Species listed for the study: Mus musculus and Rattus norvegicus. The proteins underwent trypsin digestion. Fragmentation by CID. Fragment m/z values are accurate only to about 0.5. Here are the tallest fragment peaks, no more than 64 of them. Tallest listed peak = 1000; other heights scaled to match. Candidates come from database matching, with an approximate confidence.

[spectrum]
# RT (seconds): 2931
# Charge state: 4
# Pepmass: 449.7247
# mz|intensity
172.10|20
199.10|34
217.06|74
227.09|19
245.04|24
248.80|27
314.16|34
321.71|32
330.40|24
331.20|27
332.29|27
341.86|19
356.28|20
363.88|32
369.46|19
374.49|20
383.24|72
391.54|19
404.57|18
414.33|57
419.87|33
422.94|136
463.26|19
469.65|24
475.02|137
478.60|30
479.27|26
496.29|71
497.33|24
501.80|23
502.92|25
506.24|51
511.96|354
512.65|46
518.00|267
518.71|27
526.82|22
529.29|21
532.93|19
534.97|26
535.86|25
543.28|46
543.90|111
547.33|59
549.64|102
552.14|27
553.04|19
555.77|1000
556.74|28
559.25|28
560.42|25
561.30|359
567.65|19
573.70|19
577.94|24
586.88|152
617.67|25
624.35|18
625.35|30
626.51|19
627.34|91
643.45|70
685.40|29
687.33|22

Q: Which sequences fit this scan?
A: MLEHLSEETVMLHAR
Probability: 99%
Alternatives: none

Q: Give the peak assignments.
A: b2 at 245.04, y3 at 383.24, y12^3+ at 475.02, y4 at 496.29, y4 13C at 497.33, y13^3+ or b13^3+ at 518.00, y14^3+ at 555.77, y10^2+ at 586.88, y5 at 627.34

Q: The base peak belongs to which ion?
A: m/z 555.77, ion y14^3+, the last 14 residues (LEHLSEETVMLHAR), charge 3+.

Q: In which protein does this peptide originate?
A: Nucleotidyltransferase MB21D2 (Mb21d2, Q8C525, Mus musculus), residues 321 to 335; it is shared, with other genes numbering 1.